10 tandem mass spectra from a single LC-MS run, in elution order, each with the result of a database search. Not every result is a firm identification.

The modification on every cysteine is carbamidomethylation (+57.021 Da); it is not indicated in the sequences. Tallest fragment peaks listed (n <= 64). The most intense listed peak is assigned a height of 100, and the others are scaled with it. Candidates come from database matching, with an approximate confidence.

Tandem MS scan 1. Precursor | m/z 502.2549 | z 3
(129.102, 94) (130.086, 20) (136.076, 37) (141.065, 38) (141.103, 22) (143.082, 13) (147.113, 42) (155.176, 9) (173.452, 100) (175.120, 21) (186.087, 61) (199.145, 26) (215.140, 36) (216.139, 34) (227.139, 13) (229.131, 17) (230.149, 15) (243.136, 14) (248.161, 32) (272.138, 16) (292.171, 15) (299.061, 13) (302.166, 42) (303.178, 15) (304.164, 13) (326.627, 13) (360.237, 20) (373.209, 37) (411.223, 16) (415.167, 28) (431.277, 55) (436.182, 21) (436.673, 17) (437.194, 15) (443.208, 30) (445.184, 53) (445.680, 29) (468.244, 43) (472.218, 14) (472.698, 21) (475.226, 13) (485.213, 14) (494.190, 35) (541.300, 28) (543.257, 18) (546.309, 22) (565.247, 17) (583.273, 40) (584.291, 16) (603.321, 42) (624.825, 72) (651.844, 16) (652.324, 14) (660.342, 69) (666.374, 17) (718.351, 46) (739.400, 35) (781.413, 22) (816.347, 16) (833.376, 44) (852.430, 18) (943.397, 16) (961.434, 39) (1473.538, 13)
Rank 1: GGAAGNRPLQN[Deamidated]GYTK
Confidence in the match: 99%
Modifications: deamidation on N11
From protein: Autotransporter domain-containing protein (HMPREF0397_1414, D5RDX9)
Position in protein: 560-574
Order not fixed by the main ion series: G1-A3, G5-R7, P8-Q10
What each peak is: 129.102 y_1-H2O+; 130.086 y_1-NH3+; 136.076 Imm-Y; 147.113 y_1+; 186.087 b_3+; 230.149 y_2-H2O+; 248.161 y_2+; 411.223 y_3+; 468.244 y_4+; 583.273 y_5+; 584.291 b_7+; 624.825 y_11++; 660.342 y_12++

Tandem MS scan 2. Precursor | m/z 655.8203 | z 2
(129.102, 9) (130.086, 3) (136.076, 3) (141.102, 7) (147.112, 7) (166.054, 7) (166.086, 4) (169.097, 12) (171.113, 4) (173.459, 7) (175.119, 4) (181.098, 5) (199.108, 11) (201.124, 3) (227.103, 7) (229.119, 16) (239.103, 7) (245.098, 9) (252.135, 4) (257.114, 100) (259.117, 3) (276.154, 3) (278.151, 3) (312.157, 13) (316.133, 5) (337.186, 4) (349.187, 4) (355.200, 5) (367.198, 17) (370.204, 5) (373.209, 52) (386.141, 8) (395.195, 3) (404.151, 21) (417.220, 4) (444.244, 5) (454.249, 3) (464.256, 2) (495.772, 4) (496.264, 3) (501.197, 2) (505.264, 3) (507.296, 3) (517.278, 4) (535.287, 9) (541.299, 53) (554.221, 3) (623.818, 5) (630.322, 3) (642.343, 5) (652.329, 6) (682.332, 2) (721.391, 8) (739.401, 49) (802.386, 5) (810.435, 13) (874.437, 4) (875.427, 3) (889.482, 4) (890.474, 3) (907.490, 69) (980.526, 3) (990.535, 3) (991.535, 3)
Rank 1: [Formyl]-EVM[Oxidation]PAPTPAPEK
Confidence in the match: 85%
Modifications: formylation on the N-terminus and oxidation on M3
From protein: Major outer membrane protein (HMPREF0397_1003, D5RCR8)
Position in protein: 22-33
Order not fixed by the main ion series: E1-V2
What each peak is: 129.102 y_1-H2O+; 130.086 y_1-NH3+; 141.102 int. PA-CO; 147.112 y_1+; 169.097 int. PA; 171.113 int. PT-CO; 181.098 int. PT-H2O; 199.108 int. PT; 227.103 int. PE; 229.119 a_2+; 239.103 b_2-H2O+; 257.114 b_2+; 276.154 y_2+; 316.133 int. M[Oxidation]PA; 355.200 y_3-H2O+; 367.198 int. PAPT; 370.204 y_7++; 373.209 y_3+; 386.141 b_3-H2O+; 395.195 int. PAPE; 404.151 b_3+; 444.244 y_4+; 454.249 y_9++; 501.197 b_4+; 535.287 int. PAPTPA; 541.299 y_5+; 554.221 b_5-H2O+; 623.818 parent-CH4SO++; 642.343 y_6+; 721.391 y_7-H2O+; 739.401 y_7+; 810.435 y_8+; 874.437 b_9-CH4SO+; 889.482 y_9-H2O+; 890.474 y_9-NH3+; 907.490 y_9+

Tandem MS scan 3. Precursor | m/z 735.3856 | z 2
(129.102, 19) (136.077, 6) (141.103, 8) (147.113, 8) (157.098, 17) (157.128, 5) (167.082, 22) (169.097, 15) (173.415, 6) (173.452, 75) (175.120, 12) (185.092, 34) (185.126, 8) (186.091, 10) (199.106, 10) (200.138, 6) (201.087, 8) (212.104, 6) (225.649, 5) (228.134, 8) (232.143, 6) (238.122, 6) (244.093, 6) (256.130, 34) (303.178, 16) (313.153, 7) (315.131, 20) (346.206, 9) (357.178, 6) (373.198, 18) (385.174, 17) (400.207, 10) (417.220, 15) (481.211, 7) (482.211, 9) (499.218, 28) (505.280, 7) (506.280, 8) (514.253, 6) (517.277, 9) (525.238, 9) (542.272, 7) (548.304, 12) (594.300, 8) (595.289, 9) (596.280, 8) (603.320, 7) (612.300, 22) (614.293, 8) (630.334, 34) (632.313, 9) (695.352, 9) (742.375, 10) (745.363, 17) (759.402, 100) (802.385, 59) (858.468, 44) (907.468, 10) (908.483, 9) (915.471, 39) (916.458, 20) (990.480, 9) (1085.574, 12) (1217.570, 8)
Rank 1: [Acetyl]-AAAENIVPNTTGAAK
Confidence in the match: 85%
Modifications: acetylation on the N-terminus
From protein: Glyceraldehyde-3-phosphate dehydrogenase (gap, D5RAR0)
Position in protein: 201-215
Order not fixed by the main ion series: A1-A2, P8-N9, G12-A14
What each peak is: 129.102 y_1-H2O+; 147.113 y_1+; 157.098 a_2+; 167.082 b_2-H2O+; 185.092 b_2+; 200.138 y_2-H2O+; 228.134 a_3+; 238.122 b_3-H2O+; 256.130 b_3+; 313.153 int. PNT; 315.131 int. AEN; 346.206 y_4+; 357.178 a_4+; 385.174 b_4+; 481.211 b_5-H2O+; 499.218 b_5+; 548.304 y_6+; 612.300 b_6+; 742.375 y_8-NH3+; 759.402 y_8+; 858.468 y_9+

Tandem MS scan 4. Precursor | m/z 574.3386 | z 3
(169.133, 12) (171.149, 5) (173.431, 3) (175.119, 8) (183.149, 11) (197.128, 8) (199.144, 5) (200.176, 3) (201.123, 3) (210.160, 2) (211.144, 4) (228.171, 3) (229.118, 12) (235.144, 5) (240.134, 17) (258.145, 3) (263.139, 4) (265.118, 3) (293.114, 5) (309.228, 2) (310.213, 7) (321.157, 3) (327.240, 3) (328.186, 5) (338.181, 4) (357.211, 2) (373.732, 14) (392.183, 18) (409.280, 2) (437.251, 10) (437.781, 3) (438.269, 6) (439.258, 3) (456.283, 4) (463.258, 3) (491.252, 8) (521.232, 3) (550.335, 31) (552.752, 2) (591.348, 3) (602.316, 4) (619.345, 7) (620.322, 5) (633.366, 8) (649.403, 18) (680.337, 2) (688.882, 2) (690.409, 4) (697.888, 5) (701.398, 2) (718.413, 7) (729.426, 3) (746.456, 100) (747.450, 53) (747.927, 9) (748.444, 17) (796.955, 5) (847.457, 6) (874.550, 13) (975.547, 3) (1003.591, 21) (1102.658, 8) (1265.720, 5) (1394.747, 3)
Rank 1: KVVEYVEKPVIVYR
Confidence in the match: 99%
Modifications: none
From protein: Major outer membrane protein (HMPREF0397_1003, D5RCR8)
Position in protein: 33-46
Order not fixed by the main ion series: none
What each peak is: 169.133 int. PV-CO; 171.149 int. VV-CO; 175.119 y_1+; 197.128 int. PV; 199.144 int. VV; 200.176 a_2+; 201.123 int. VE-CO; 210.160 b_2-H2O+; 211.144 b_2-NH3+; 228.171 b_2+; 229.118 int. VE; 235.144 int. YV-CO; 240.134 int. EK-H2O; 258.145 int. EK; 263.139 int. YV; 265.118 int. EY-CO; 293.114 int. EY; 309.228 b_3-H2O+; 310.213 b_3-NH3+; 321.157 y_2-NH3+; 327.240 b_3+; 328.186 int. VVE; 338.181 y_2+; 357.211 int. VEK; 373.732 y_6++; 392.183 int. VEY; 409.280 int. PVIV; 437.251 y_3+; 437.781 y_7++; 438.269 b_4-H2O+; 439.258 b_4-NH3+; 456.283 b_4+; 491.252 int. VVEY; 550.335 y_4+; 591.348 a_5+; 602.316 b_5-NH3+; 619.345 b_5+; 633.366 y_10++; 649.403 y_5+; 688.882 y_11-H2O++; 697.888 y_11++; 718.413 b_6+; 729.426 y_6-NH3+; 746.456 y_6+; 796.955 y_13++; 847.457 b_7+; 874.550 y_7+; 975.547 b_8+; 1003.591 y_8+; 1102.658 y_9+; 1265.720 y_10+

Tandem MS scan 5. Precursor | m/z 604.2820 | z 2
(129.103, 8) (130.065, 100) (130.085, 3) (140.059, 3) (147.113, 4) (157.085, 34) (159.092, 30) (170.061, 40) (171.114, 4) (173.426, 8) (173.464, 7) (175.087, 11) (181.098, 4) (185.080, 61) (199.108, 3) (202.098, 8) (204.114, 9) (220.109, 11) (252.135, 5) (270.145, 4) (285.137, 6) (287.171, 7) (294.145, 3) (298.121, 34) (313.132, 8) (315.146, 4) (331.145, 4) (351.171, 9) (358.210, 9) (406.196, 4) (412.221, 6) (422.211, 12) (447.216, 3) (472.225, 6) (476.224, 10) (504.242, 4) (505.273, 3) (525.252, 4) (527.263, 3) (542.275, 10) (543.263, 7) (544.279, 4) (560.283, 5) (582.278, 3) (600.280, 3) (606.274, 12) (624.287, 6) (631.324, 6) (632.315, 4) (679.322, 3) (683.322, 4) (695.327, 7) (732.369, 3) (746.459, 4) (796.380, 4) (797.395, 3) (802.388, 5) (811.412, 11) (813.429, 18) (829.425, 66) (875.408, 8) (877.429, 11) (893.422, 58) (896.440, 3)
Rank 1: WQPTAW[Oxidation]AGM[Oxidation]K
Confidence in the match: 75%
What each peak is: 129.103 y_1-H2O+; 130.085 y_1-NH3+; 147.113 y_1+; 159.092 Imm-W; 252.135 int. PTA-H2O; 270.145 int. PTA; 287.171 y_3-CH4SO+; 294.145 y_2+; 298.121 b_2-NH3+; 315.146 b_2+; 331.145 int. W[Oxidation]AG; 351.171 y_3+; 358.210 y_4-CH4SO+; 422.211 y_4+; 447.216 y_8++; 472.225 int. PTAW[Oxidation]; 543.263 int. PTAW[Oxidation]A; 560.283 y_5-CH4SO+; 600.280 int. PTAW[Oxidation]AG; 624.287 y_5+; 631.324 y_6-CH4SO+; 695.327 y_6+; 732.369 y_7-CH4SO+; 796.380 y_7+; 829.425 y_8-CH4SO+; 875.408 y_8-H2O+; 893.422 y_8+

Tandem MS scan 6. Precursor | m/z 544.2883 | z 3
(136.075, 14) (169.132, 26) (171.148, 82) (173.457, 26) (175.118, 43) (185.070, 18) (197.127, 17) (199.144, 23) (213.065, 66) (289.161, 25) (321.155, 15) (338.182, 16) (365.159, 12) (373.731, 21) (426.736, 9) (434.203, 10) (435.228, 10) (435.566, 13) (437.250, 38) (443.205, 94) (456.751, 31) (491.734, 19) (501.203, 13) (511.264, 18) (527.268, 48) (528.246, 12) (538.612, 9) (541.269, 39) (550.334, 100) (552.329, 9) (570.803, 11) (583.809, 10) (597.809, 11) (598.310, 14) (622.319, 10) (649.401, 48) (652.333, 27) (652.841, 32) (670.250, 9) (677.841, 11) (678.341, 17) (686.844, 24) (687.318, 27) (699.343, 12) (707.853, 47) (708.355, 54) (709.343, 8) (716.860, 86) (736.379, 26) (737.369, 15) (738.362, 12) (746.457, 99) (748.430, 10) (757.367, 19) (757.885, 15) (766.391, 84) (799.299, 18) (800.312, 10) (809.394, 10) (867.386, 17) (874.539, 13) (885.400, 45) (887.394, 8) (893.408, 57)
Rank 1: VVEYVEKPVIVYR and a calcium ion in place of two protons (+37.947 Da), position not fixed by the fragments
Confidence in the match: 90%
From protein: Major outer membrane protein (HMPREF0397_1003, D5RCR8)
Position in protein: 34-46
What each peak is: 136.075 Imm-Y; 169.132 int. PV-CO; 171.148 a_2+; 175.118 y_1+; 197.127 int. PV; 199.144 b_2+; 321.155 y_2-NH3+; 338.182 y_2+; 373.731 y_6++; 434.203 b_7-H2O++; 435.228 y_10+++; 435.566 y_10+++ iso1; 437.250 y_3+; 443.205 b_7++; 491.734 b_8++; 511.264 y_12+++; 538.612 parent-NH3+++; 541.269 b_9++; 550.334 y_4+; 570.803 y_9++; 597.809 b_10++; 598.310 b_10++ iso1; 649.401 y_5+; 652.333 y_10++; 652.841 y_10++ iso1; 707.853 y_11-H2O++; 708.355 y_11-NH3++; 716.860 y_11++; 746.457 y_6+; 757.885 y_12-NH3++; 766.391 y_12++; 867.386 b_7-H2O+; 874.539 y_7+; 885.400 b_7+

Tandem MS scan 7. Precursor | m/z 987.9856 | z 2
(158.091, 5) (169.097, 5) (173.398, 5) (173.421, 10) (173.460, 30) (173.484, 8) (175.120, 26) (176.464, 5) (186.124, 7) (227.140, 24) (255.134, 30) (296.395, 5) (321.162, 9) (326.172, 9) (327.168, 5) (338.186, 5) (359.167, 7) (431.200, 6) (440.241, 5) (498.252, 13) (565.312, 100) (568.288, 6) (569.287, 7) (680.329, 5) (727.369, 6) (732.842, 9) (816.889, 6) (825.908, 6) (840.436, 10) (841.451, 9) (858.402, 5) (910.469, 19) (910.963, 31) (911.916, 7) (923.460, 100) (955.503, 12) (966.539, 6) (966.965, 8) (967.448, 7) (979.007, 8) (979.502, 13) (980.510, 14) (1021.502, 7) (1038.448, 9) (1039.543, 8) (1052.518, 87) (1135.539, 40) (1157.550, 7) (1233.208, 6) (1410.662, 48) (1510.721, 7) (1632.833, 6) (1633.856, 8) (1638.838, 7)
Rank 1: EVTPAWRPN[Deamidated]GSVDVQYR
Confidence in the match: 90%
Modifications: deamidation on N9
From protein: Major outer membrane protein (PSR69_01765, A0AAX3MBK8)
Position in protein: 49-65
Order not fixed by the main ion series: E1-A5, W6-R7, P8-N9, G10-V12, V14-Q15
What each peak is: 158.091 y_1-NH3+; 169.097 int. PA; 175.120 y_1+; 321.162 y_2-NH3+; 338.186 y_2+; 440.241 int. WRP; 498.252 b_5+; 565.312 y_4+; 680.329 y_5+; 840.436 b_7+; 923.460 y_8+; 1052.518 b_9+; 1135.539 y_10+; 1410.662 b_13+

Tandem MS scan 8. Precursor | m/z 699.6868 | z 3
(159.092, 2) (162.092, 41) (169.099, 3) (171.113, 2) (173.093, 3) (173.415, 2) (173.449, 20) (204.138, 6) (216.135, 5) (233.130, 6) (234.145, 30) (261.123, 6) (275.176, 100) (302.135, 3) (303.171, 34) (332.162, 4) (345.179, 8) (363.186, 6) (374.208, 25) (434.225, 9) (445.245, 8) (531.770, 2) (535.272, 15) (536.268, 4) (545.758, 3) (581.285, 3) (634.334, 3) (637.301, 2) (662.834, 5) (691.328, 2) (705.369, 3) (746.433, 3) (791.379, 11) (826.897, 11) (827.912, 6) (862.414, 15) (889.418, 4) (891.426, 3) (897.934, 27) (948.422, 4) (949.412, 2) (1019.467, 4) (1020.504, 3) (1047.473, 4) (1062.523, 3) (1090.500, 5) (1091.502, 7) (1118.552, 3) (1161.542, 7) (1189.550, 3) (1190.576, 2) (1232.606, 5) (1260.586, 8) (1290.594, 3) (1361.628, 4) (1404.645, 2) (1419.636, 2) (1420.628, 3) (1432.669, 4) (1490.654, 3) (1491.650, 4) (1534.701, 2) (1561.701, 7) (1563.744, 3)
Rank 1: [Delta:H(2)C(2)]-LYAAAGAEYRNWAVTAESK
Confidence in the match: 85%
Modifications: an acetaldehyde adduct on the N-terminus
From protein: Major outer membrane protein (HMPREF0397_1003, D5RCR8)
Position in protein: 332-350
Order not fixed by the main ion series: L1-Y2, G6-E8, Y9-W12, S18-K19
What each peak is: 159.092 Imm-W; 171.113 int. AV; 173.093 y_3-H2O++; 216.135 y_2-H2O+; 234.145 y_2+; 275.176 a_2+; 302.135 int. TAE; 303.171 b_2+; 345.179 y_3-H2O+; 363.186 y_3+; 374.208 b_3+; 434.225 y_4+; 445.245 b_4+; 535.272 y_5+; 634.334 y_6+; 662.834 y_11++; 705.369 y_7+; 791.379 y_14++; 826.897 y_15++; 862.414 y_16++; 889.418 y_17-NH3++; 897.934 y_17++; 1189.550 b_11-NH3+; 1563.744 y_14-H2O+

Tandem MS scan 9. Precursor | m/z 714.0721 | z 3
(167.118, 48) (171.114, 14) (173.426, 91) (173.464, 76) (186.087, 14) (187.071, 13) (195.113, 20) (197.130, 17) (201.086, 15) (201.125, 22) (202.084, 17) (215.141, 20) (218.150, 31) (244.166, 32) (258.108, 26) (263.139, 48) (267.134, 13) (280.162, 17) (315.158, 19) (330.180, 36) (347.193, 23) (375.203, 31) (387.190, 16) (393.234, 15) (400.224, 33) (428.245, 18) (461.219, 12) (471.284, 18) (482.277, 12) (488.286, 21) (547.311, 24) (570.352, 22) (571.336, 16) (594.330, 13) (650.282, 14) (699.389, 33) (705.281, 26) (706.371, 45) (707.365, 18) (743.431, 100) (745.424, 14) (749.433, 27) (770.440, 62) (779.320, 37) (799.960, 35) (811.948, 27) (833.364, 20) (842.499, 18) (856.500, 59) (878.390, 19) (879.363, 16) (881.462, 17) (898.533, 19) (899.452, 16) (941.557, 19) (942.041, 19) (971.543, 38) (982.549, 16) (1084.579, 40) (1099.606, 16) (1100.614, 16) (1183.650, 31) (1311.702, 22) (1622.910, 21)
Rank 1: GAEGILTLGDLKEVPVTVEAK selected as M+1
Confidence in the match: 99%
Modifications: none
From protein: C-type lysozyme inhibitor domain-containing protein (HMPREF0397_2051, D5RFR6)
Position in protein: 111-131
Order not fixed by the main ion series: G1-E3, G4-I5, L8-K12, P15-V16, T17-V18, A20-K21
What each peak is: 201.125 y_2-NH3+; 218.150 y_2+; 258.108 b_3+; 347.193 y_3+; 387.190 int. TLGD; 547.311 y_5+; 743.431 y_7+; 749.433 y_14++; 799.960 y_15++; 842.499 y_8+; 856.500 y_16++; 941.557 y_18++; 971.543 y_9+

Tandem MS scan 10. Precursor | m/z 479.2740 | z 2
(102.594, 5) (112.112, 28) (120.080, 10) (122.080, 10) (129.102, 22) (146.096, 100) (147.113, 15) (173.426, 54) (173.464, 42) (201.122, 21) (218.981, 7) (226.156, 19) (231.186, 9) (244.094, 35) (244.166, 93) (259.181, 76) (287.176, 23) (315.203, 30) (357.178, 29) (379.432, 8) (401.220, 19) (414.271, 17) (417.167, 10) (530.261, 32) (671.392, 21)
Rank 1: [Delta:H(2)C(2)]-IFNEIAPK
Confidence in the match: 90%
Modifications: an acetaldehyde adduct on the N-terminus
From protein: Large ribosomal subunit protein bL17 (rplQ, Q8RE45)
Position in protein: 79-86
Order not fixed by the main ion series: I1-F2
What each peak is: 112.112 a_1+; 120.080 Imm-F; 129.102 y_1-H2O+; 147.113 y_1+; 226.156 y_2-H2O+; 244.094 int. NE; 244.166 y_2+; 259.181 a_2+; 287.176 b_2+; 315.203 y_3+; 357.178 int. NEI; 401.220 b_3+; 530.261 b_4+

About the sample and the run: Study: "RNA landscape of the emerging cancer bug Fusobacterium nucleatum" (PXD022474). The sample derives from Fusobacterium nucleatum subsp. nucleatum ATCC 23726. The study maps the RNA landscape of Fusobacterium nucleatum and tests the regulatory sRNA FoxI by proteomics. Total protein or outer membrane fractions were analysed from bacteria carrying an empty vector, a FoxI overexpression plasmid, or a plasmid expressing the mutant FoxI-3C, with a gel region of interest analysed. The digest was prepared with trypsin. Measured on Orbitrap Fusion (HCD).